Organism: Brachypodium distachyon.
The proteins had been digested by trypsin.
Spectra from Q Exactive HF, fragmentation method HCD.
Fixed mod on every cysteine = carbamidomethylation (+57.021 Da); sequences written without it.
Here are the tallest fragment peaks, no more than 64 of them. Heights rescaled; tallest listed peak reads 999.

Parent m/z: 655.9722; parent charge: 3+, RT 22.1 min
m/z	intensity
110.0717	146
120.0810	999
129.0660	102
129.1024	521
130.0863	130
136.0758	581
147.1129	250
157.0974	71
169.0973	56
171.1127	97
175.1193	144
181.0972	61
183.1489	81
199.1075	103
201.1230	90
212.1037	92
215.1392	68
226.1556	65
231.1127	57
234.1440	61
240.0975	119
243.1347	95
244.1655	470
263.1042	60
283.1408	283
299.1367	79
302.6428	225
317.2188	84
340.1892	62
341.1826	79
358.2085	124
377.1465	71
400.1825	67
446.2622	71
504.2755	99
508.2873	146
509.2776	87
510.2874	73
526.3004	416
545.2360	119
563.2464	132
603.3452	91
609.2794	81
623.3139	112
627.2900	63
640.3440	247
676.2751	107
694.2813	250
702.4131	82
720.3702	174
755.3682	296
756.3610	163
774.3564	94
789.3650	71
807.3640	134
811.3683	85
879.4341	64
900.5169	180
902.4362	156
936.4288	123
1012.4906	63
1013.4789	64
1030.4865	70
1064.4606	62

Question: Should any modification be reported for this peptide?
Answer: No, nothing to report.

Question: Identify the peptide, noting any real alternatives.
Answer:
- TPNSYMLEQFDNPANPK - firm, 99%

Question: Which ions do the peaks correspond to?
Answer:
imm F 120.0810
y1-H2O 129.1024
y1-NH3 130.0863
imm Y 136.0758
y1 147.1129
int(PA) 169.0973
a2 171.1127
b2-H2O 181.0972
b2 199.1075
int(PN) 212.1037
int(LE-CO) 215.1392
y2-H2O 226.1556
int(LE) 243.1347
y2 244.1655
int(FD) 263.1042
int(NPA) 283.1408
int(PNS) 299.1367
y3-NH3 341.1826
y3 358.2085
int(FDN) 377.1465
b4 400.1825
y5 526.3004
b5-H2O 545.2360
b5 563.2464
y6-NH3 623.3139
y6 640.3440
b6-H2O 676.2751
b6 694.2813
y7 755.3682
b7-H2O 789.3650
b7 807.3640
y8 902.4362
y9-H2O 1012.4906
y9 1030.4865

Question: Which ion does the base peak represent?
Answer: The peak at m/z 120.0810 comes from imm F, that is, the immonium ion of phenylalanine.